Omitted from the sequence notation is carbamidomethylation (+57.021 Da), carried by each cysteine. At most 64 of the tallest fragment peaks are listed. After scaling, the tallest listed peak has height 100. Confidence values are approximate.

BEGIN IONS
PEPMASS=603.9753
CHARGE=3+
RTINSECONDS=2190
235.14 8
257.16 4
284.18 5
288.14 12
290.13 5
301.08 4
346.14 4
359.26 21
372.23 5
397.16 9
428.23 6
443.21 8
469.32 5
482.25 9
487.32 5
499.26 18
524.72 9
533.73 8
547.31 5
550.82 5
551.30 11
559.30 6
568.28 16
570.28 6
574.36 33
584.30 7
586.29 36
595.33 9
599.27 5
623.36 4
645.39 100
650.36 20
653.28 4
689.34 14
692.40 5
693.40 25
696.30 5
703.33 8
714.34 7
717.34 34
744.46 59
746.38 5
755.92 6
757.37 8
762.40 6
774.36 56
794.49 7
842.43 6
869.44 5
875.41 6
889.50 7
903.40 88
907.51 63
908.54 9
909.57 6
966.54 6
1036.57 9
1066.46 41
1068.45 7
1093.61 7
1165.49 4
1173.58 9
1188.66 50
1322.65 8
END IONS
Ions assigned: y3 +IVK = 359.26, y4 +Q = 487.32, y5 +S = 574.36, y6 +A = 645.39, y7 +V = 744.46, y8 +Y = 907.51, y9 +E = 1036.57, b4 = 499.26, b5 +S = 586.29, b6 +M = 717.34, b7 +G = 774.36, b8 +E = 903.40, b9 +Y = 1066.46, b9(2+) = 533.73, b5-18 = 568.28, b9-18(2+) = 524.72, a6 = 689.34, a8 = 875.41
Call: RLNDSMGEYVASQIVK
Certainty: 99%
Formula: C77H128N22O26S
Calculated monoisotopic mass: 1808.9091 Da
Error: -2.8 ppm
Bonds covered: 10 of 15
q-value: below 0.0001
Residues whose order the peaks leave open: R1-D4, I14-K16

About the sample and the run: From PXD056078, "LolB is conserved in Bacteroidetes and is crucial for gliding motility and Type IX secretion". Organism: Flavobacterium johnsoniae. The proteins were cleaved with trypsin. What were the spectra measured on? timsTOF Pro.